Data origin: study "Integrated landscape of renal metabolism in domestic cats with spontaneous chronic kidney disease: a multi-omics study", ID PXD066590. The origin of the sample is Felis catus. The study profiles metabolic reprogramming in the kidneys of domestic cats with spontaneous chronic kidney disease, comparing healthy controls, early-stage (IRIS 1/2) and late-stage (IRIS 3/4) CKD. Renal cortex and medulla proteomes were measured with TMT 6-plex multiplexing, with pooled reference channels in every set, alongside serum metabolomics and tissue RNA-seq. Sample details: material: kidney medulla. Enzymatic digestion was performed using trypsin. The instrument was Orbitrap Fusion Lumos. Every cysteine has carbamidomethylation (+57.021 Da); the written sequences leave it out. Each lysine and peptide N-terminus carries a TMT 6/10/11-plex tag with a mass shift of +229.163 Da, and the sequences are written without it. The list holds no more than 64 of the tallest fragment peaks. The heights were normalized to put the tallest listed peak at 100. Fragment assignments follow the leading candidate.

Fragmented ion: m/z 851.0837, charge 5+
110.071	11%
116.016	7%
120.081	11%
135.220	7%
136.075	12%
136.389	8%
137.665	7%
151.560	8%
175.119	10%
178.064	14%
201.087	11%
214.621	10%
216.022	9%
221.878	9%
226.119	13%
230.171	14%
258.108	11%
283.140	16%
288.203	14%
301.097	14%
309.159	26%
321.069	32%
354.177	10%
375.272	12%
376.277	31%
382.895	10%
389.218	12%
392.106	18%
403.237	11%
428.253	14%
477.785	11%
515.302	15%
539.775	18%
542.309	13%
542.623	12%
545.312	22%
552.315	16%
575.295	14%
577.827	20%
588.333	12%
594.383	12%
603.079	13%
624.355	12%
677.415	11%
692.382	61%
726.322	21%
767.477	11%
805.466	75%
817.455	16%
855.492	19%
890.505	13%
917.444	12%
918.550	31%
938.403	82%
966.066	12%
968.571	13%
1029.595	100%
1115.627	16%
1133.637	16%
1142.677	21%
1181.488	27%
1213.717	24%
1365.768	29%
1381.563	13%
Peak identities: 175.12 -> y1 +R | 288.20 -> y2 +L | 1029.60 -> y9 | 515.30 -> y9(2+) | 1142.68 -> y10 +I | 1213.72 -> y11 +A | 545.31 -> b3 +SLD | 692.38 -> b4 +F | 805.47 -> b5 +I | 918.55 -> b6 +L | 1133.64 -> b8 +SQ | 1115.63 -> b8-H2O | 283.14 -> int QPG | 354.18 -> int QPQ | 552.32 -> int PGQAVV | 110.07 -> immonium H | 120.08 -> immonium F | 136.08 -> immonium Y | 230.17 -> intact tag
Assignment: SLDFILSQPQPGQAVVIIIGGAQEALYAIPGTHHLVLR - 90%
Modified residues: only the fixed ones | Error: +0.9 ppm | Intensity explained: 41% | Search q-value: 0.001 | Source protein: Acyltransferase (MOGAT3, A0ABI7W8V4) | Organism: Felis catus | Neutral mass: 4250.382 Da | Stretches of unproven order: S1-D3, S7-Q8, P9-Y27, P30-V36